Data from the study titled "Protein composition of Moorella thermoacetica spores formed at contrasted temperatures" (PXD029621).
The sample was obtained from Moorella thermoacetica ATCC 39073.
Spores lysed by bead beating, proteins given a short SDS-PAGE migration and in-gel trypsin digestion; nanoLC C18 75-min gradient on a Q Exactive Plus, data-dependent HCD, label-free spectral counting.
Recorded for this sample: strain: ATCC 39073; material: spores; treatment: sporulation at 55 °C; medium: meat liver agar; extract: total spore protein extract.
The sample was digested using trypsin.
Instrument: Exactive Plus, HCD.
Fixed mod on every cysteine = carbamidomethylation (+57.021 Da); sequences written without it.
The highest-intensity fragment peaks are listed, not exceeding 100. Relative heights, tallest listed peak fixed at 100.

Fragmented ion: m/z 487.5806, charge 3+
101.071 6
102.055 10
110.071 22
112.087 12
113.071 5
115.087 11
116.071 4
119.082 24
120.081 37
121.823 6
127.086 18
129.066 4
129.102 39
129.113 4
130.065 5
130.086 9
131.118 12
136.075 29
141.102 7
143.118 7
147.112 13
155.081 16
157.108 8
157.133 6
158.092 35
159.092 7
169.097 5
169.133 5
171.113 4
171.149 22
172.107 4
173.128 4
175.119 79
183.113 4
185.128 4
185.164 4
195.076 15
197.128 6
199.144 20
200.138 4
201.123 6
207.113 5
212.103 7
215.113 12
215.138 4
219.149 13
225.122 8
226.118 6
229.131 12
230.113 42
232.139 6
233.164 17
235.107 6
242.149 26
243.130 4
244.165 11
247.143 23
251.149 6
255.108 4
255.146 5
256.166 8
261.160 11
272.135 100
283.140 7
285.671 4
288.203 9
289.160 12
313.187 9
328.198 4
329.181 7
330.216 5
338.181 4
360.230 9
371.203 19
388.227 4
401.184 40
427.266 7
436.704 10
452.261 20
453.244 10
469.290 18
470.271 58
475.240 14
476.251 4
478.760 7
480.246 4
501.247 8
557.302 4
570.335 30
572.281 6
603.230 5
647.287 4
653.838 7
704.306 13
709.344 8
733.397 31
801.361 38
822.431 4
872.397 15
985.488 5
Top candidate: TQVFIAPGGDHYR, probability 99%
Mods: none
Elemental formula: C66H97N19O19
Calculated mass: 1459.7208 Da
Precursor mass error: -0.6 ppm
Backbone bonds with an ion: 10 of 12
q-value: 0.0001
Ion assignments: Q immonium 101.071; H immonium 110.071; R-NH3 immonium 112.087; F immonium 120.081; R immonium 129.113; Y immonium 136.075; y1-H2O 157.108; y1-NH3 158.092; y1 175.119; b2-H2O 212.103; int. APG 226.118; b2 230.113; int. APGG 283.140; b3 329.181; y2 338.181; int. VFI 360.230; y7++ 401.184; y8++ 436.704; y3 475.240; b4 476.251; y5 647.287; y6 704.306; y7 801.361; y8 872.397; y9 985.488